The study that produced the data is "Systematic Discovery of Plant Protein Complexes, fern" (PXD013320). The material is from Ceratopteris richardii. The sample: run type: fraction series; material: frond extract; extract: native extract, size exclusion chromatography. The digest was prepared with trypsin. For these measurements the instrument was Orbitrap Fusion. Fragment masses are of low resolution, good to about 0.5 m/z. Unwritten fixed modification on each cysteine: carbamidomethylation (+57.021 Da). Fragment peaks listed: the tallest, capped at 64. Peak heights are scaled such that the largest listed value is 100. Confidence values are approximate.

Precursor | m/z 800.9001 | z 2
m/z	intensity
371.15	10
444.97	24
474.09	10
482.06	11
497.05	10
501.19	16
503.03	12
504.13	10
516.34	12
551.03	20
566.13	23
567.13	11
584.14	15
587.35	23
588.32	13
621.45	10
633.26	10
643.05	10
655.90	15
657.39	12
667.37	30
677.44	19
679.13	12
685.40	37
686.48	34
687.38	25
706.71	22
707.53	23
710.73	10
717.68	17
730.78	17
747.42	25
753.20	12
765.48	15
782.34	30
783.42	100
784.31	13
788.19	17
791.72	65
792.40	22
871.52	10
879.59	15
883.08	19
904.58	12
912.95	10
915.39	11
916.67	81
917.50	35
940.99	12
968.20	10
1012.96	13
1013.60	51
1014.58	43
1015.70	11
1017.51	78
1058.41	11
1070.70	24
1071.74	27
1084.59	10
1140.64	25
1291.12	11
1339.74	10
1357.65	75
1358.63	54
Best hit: GYDTFTPISDFIPK
Match confidence: 0.99
Mods: none
Formula: C76H109N15O23
Calculated monoisotopic mass: 1599.7821 Da
Precursor error: +2.2 ppm
Intensity explained: 35%
Bonds covered: 4 of 13
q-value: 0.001
Protein match: Fumarylacetoacetase-like C-terminal domain-containing protein (KP509_16G019200, A0A8T2T0L1)
Protein positions: 121-134
Precursor neutral mass: 1599.786 Da
Residues whose order the peaks leave open: G1-F5, I8-I12, P13-K14
Interpreted peaks: 916.67: y8 | 1017.51: y9 | 584.14: b5 | 685.40: b6 | 782.34: b7 | 1357.65: b12 | 667.37: b6-H2O | 1339.74: b12-H2O | 657.39: a6 | 791.72: precursor-H2O++ | 917.50: y8 isotope | 1358.63: b12 isotope